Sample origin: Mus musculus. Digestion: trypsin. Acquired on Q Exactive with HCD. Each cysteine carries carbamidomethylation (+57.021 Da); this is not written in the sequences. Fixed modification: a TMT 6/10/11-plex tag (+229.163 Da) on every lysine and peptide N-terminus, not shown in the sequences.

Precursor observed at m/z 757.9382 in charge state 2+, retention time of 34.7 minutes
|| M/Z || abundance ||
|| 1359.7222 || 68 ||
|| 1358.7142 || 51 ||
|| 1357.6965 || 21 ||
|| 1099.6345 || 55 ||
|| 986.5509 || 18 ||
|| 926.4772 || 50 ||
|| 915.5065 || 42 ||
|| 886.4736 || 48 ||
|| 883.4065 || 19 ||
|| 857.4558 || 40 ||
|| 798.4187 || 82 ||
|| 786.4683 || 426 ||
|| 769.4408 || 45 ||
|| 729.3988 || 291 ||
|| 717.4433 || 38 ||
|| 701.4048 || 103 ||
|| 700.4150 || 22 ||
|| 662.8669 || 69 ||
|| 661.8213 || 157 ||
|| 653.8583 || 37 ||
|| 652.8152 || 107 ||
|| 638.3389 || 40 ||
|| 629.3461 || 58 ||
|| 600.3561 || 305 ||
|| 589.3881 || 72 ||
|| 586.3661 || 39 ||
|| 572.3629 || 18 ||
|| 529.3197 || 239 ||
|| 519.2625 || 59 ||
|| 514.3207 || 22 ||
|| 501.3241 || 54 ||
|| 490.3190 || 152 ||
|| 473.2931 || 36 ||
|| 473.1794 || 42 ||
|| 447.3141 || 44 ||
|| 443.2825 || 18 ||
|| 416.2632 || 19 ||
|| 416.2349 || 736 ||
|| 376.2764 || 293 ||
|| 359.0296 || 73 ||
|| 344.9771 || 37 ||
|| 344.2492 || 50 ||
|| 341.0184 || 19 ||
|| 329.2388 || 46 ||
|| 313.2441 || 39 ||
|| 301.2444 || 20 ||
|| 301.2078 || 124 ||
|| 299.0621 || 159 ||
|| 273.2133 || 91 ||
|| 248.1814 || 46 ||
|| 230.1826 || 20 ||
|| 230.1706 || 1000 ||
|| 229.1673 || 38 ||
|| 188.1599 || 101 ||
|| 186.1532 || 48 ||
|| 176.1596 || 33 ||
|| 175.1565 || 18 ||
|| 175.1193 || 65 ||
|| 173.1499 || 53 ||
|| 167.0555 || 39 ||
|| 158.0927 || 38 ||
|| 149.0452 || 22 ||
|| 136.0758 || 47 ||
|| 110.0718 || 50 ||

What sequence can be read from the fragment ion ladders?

Precursor m/z 757.9382 at 2+ works out to 1513.862 Da neutral mass.

y ladder from the C-terminus, baseline water + proton = 19.018:
y1 376.2764: +357.2586 = K(+229.16)
y2 490.3190: +114.0426 = N
y3 589.3881: +99.0691 = V
y4 717.4433: +128.0552 = Q
y5 786.4683: +69.0250 = S(-18.01)
y6 915.5065: +129.0382 = E
y7 986.5509: +71.0444 = A
y8 1099.6345: +113.0836 = L/I
Spacing between the final y ion and MH+: 415.23 = a gap that fits W, or A + D, or E + G, after taking off the terminal +229.16 (order open)

In the b series, reading runs from the N-terminus and begins at a proton (1.007):
b1 301.2078: +300.2005 = A with the terminal +229.16
b2 416.2349: +115.0271 = D
b3 529.3197: +113.0848 = L/I
b4 600.3561: +71.0364 = A
b5 729.3988: +129.0427 = E
b6 798.4187: +69.0199 = S(-18.01)
b7 926.4772: +128.0585 = Q
Delta mass, final b ion to full peptide (MH+ minus water): 570.38 = an unread stretch

The spectrum matches ADIAES[Dehydrated]QVNK, whose calculated mass is 1513.851 Da. Telling L from I takes more than these masses.

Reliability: 90%
Ions assigned: 230.1706 intact tag; 416.2349 b2; 786.4683 y5; 600.3561 b4; 376.2764 y1; 729.3988 b5; 529.3197 b3; 490.3190 y2; 301.2078 b1; 701.4048 a5; 273.2133 a1; 798.4187 b6; 589.3881 y3; 1099.6345 y8; 501.3241 a3; 926.4772 b7; 769.4408 y5-NH3; 915.5065 y6; 717.4433 y4; 473.2931 y2-NH3; 700.4150 y4-NH3; 572.3629 y3-NH3; 986.5509 y7